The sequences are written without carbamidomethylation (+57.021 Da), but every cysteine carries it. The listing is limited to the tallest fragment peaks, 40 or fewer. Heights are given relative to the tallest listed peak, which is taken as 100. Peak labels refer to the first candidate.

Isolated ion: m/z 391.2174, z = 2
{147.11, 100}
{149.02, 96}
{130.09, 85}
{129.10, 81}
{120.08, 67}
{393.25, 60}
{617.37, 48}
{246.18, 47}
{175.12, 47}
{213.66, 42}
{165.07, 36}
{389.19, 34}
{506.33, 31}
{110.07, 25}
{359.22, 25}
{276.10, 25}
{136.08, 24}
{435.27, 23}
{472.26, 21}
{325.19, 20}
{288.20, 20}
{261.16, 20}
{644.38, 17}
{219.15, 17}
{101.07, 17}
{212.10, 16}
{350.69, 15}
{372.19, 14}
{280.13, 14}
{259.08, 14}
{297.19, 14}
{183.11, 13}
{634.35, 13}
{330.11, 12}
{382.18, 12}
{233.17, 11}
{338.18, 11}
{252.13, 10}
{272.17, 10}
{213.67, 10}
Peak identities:
| m/z | ion |
|---|---|
| 120.08 | Imm-F |
| 129.10 | y1-H2O |
| 130.09 | y1-NH3 |
| 147.11 | y1 |
| 246.18 | y2 |
| 389.19 | b4 |
| 393.25 | y3 |
Putative IDs:
* VSAMFVK 60%

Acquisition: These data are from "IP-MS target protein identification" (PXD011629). Sample details: material: SDS-PAGE gel band of immunoprecipitate; treatment: immunoprecipitation with monoclonal antibody; extract: antibody pull-down, in-gel digest. The protease here was trypsin. Fragmentation used: HCD.